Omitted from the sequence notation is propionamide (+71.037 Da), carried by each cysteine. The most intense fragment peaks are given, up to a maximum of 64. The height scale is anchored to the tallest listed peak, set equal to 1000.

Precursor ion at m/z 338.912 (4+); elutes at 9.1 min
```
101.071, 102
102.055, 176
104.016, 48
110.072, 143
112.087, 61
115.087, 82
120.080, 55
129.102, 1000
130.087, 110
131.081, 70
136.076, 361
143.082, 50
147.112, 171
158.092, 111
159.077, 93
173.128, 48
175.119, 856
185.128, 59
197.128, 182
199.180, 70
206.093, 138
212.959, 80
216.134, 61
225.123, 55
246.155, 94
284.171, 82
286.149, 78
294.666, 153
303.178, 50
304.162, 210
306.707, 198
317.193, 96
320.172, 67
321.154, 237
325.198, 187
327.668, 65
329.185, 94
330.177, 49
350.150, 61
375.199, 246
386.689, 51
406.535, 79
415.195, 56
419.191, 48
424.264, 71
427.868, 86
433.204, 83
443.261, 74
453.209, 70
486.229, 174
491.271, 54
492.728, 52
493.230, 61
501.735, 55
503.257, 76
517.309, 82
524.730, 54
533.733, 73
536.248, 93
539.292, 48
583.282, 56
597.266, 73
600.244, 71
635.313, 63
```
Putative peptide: ASKETHVM[Oxidation]DYR, firm
Monoisotopic mass: 1351.6190 Da | Intensity explained: 36% | Bond coverage: 7 of 10 | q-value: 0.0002 | Order not fixed by the main ion series: E4-H6, D9-Y10
Explained peaks: 102.055 immonium E, 110.072 immonium H, 112.087 immonium R-NH3, 131.081 a2, 136.076 immonium Y, 158.092 y1-NH3, 159.077 b2, 175.119 y1, 320.172 y2-H2O, 321.154 y2-NH3, 327.668 b6^2, 427.868 y10^3, 453.209 y3, 501.735 y8-CH4SO^2, 524.730 y8-H2O^2, 533.733 y8^2, 536.248 y4-CH4SO, 600.244 y4, 635.313 y5-CH4SO

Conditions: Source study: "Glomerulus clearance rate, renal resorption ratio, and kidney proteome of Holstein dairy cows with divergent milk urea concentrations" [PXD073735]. Source species: Bos taurus. Sample conditions: strain: German Holstein; material: kidney cortex and medulla; medium: total mixed ration, 15% crude protein. Proteins were digested with trypsin. Analysis was carried out on Q Exactive HF.